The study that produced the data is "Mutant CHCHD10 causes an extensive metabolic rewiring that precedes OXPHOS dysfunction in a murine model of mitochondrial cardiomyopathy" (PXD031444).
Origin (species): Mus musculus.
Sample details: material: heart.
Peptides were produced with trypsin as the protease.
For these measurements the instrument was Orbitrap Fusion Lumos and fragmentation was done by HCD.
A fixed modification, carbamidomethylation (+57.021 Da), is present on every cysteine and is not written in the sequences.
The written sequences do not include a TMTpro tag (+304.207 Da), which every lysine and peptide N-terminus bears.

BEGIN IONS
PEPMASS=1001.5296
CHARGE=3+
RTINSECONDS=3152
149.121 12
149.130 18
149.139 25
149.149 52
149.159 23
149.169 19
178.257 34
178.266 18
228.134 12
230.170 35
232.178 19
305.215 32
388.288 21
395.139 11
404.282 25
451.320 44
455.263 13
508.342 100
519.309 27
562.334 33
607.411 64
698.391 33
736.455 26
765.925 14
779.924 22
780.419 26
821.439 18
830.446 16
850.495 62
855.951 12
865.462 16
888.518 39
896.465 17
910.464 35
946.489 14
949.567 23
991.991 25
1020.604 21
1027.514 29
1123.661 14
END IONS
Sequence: VDKGDSGQYTCYAVNEVGK (confidence 0.99)
Mods: only the fixed ones
Molecular formula: C112[13C]21H211N27[15N]6O42S
Calculated mass: 3001.5637 Da
Share of listed intensity explained: 62%
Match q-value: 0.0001
Residues whose order the peaks leave open: K3-D5, S6-Q8
Labelled peaks:
305.215: whole tag
395.139: int CYA
404.282: b1
451.320: y1
508.342: y2
519.309: b2
562.334: b5 2+
607.411: y3
698.391: b8 2+
736.455: y4
779.924: b9 2+
780.419: b9 2+ M+1
821.439: b10-H2O 2+
830.446: b10 2+
850.495: y5
910.464: b11 2+
949.567: y6
991.991: b12 2+
1020.604: y7
1027.514: b13 2+
1123.661: b5